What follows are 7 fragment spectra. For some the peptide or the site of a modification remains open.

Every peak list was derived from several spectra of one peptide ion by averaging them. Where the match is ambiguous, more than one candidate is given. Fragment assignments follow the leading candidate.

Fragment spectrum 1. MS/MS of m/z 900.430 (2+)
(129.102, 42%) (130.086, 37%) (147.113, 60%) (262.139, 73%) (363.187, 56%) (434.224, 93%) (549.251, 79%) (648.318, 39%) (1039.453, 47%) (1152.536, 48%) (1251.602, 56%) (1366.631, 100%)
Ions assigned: 147.113 y1, 262.139 y2, 363.187 y3, 434.224 y4, 549.251 y5, 648.318 y6, 1039.453 b9, 1152.536 b10, 1251.602 b11, 1366.631 b12, 129.102 y1-H2O, 130.086 y1-NH3
Best match: Q[Gln->pyro-Glu]QSNDRAQQIVDATDK
Certainty: high, 90%
Other candidates: none in contention
Monoisotopic mass: 1798.8446 Da | Intensity explained: 100% | Protein: Transaldolase B (talB, P0A870)

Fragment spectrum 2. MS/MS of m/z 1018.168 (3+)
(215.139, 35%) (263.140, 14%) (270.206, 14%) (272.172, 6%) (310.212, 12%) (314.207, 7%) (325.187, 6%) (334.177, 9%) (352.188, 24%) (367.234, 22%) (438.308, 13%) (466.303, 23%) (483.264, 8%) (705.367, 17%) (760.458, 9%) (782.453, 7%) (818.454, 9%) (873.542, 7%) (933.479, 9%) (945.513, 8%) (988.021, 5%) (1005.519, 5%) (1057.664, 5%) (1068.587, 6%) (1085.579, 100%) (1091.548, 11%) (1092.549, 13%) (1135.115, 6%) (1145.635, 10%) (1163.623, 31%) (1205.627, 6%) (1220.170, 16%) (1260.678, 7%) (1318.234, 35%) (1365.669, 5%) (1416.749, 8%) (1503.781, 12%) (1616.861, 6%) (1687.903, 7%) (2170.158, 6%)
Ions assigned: 760.458 y7, 873.542 y8, 1057.664 y10
Best match: QTGC[Carbamidomethyl]AMLC[Carbamidomethyl]AANVQEAQDFALISQIATLK
Certainty: low, 60%
Other candidates: none in contention

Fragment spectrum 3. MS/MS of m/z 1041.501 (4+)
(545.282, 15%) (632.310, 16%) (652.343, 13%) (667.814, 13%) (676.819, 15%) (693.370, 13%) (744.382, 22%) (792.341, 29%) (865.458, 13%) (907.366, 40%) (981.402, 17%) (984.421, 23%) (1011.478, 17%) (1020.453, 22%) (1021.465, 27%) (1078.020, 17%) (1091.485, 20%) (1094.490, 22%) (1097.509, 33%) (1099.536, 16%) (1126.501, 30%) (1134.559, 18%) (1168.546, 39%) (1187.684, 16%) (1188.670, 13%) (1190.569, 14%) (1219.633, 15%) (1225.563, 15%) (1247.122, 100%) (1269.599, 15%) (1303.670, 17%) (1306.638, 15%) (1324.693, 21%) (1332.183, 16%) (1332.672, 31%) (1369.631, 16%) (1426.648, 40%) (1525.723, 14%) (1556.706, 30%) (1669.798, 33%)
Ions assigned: 545.282 y6, 632.310 y7, 792.341 y8, 907.366 y9, 1020.453 y10, 1091.485 y11, 1190.569 y12, 1021.465 y21++, 1078.020 y22++, 1134.559 y23++, 1332.672 y27++, 984.421 b9, 1097.509 b10, 1168.546 b11, 1269.599 b12, 1556.706 b15, 1669.798 b16, 676.819 b13-H2O++
Best match: Q[Gln->pyro-Glu]LGVMDHGYLATTEGLPQ[Deamidated]IIAELTHGGADVALDC[Carbamidomethyl]SGNAAGR
Certainty: high, 90%
Other candidates: none in contention
Monoisotopic mass: 4161.9736 Da | Intensity explained: 48% | Protein: Uncharacterized zinc-type alcohol dehydrogenase-like protein YphC (yphC, P77360)

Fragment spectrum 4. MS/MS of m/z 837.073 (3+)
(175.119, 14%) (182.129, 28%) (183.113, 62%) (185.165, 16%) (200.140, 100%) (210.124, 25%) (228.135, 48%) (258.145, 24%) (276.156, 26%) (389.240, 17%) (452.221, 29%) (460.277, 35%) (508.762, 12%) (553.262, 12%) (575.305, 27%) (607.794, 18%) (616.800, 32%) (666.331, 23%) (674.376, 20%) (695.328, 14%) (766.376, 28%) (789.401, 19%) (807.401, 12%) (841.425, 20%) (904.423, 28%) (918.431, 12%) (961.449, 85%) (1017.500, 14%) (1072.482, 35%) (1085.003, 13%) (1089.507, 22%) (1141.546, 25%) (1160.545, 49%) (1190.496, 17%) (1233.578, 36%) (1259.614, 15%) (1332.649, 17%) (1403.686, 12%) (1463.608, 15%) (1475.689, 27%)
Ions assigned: 276.156 y2, 389.240 y3, 460.277 y4, 575.305 y5, 674.376 y6, 789.401 y7, 904.423 y8, 961.449 y9, 1089.507 y10, 1160.545 y11, 1259.614 y12, 1475.689 y14, 1085.003 y21++, 1141.546 y22++, 228.135 b2, 918.431 b18++, 258.145 y2-H2O, 1072.482 y10-NH3, 210.124 b2-H2O, 553.262 b5-H2O, 766.376 b8-H2O, 452.221 b9-H2O++, 1017.500 b10-NH3, 508.762 b10-H2O++, 1233.578 b12-NH3, 616.800 b12-H2O++, 1332.649 b13-NH3, 666.331 b13-H2O++, 1403.686 b14-NH3, 200.140 a2
Best match: QVIDDAAAHLSEVAQGDDVDAIEK
Certainty: very high, 99%
Other candidates: none in contention
Monoisotopic mass: 2508.1980 Da | Intensity explained: 80%

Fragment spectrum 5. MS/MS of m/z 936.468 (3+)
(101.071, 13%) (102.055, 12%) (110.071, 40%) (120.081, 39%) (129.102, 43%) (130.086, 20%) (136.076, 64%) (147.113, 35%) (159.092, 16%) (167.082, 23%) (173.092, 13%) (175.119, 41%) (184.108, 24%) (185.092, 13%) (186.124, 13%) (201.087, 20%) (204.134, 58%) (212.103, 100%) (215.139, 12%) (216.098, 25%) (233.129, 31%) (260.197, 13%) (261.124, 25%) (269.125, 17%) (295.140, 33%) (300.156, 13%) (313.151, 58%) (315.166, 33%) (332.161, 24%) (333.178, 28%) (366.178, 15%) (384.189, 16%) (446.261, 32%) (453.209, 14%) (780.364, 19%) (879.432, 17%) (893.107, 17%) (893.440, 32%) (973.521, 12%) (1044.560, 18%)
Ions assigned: 147.113 y1, 204.134 y2, 333.178 y3, 446.261 y4, 973.521 y9, 1044.560 y10, 212.103 b2, 313.151 b3, 384.189 b4, 129.102 y1-H2O, 130.086 y1-NH3, 186.124 y2-H2O, 315.166 y3-H2O, 295.140 b3-H2O, 366.178 b4-H2O, 453.209 b5-H2O, 184.108 a2, 167.082 internal SP-H2O, 173.092 internal TA, 185.092 internal SP, 216.098 internal NT, 233.129 internal PY-CO, 261.124 internal PY, 300.156 internal LEG, 332.161 internal PYA, 101.071 Imm-Q, 102.055 Imm-E, 110.071 Imm-H, 136.076 Imm-Y
Best match: PNTASPYASYLQYGHIAGIDEILEGK
Certainty: high, 90%
Other candidates: none in contention
Monoisotopic mass: 2806.3814 Da | Intensity explained: 78% | Protein: Periplasmic oligopeptide-binding protein OppA (oppA, P23843)

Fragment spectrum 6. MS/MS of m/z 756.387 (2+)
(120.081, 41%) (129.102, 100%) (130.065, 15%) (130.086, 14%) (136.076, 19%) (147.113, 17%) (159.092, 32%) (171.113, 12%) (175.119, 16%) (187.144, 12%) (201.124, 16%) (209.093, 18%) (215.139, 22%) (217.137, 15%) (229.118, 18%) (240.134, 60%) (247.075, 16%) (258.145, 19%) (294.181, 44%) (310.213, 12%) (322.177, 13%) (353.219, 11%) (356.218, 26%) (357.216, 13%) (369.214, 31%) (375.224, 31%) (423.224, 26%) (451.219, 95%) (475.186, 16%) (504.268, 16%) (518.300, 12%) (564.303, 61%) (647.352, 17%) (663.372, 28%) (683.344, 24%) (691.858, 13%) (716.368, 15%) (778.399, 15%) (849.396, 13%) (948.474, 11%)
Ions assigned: 375.224 y3, 504.268 y4, 849.396 y7, 948.474 y8, 209.093 b2, 322.177 b3, 451.219 b4, 564.303 b5, 663.372 b6, 778.399 b7, 229.118 y2-H2O, 357.216 y3-H2O, 716.368 y6-H2O, 294.181 a3, 423.224 a4, 240.134 internal EK-H2O, 247.075 internal DM, 258.145 internal EK, 356.218 internal LEL, 475.186 internal DMVE
Best match: Q[Gln->pyro-Glu]PLELVDMVEKLD
Certainty: very high, 99%
Other candidates: none in contention
Monoisotopic mass: 1510.7589 Da | Intensity explained: 55% | Protein: Small ribosomal subunit protein uS9 (rpsI, P0A7X3)

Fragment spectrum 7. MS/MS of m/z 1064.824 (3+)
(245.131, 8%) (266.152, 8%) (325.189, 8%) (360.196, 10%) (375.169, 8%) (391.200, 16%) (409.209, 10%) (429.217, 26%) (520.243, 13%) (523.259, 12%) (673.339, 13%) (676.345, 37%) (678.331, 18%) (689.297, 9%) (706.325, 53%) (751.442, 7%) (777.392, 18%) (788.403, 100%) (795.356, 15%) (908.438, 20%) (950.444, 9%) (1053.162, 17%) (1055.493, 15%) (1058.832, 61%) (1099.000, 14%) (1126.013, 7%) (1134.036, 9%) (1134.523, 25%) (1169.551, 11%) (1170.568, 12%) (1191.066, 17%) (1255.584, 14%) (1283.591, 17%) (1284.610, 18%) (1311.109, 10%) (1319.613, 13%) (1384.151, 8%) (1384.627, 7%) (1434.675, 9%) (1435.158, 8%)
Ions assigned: 676.345 y5, 777.392 y6, 908.438 y7, 1055.493 y8, 1169.551 y9, 1283.591 y10, 1099.000 y17++, 1134.523 y18++, 1191.066 y19++, 1255.584 y20++, 1319.613 y21++, 1384.151 y22++, 1434.675 y23++, 325.189 b3, 1126.013 y18-NH3++, 1311.109 y21-NH3++, 409.209 b4-NH3, 795.356 b7-NH3, 1134.036 b19-H2O++, 1058.832 p-H2O+++, 1170.568 y9 isotope, 1284.610 y10 isotope, 1435.158 y23++ isotope
Best match: QPVTEQEIASYYEQN[Deamidated]KNNFMTPEQFR
Certainty: moderate, 65%
Other candidates: QPVTEQEIASYYEQNKN[Deamidated]NFMTPEQFR, very low, 20%; QPVTEQEIASYYEQNKNN[Deamidated]FMTPEQFR, very low, 10%
These differ only in where the modification sits.
Protein: Periplasmic chaperone PpiD (ppiD, P0ADY1)

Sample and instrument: In terms of species, the sample is from Escherichia coli. Fragmentation = HCD.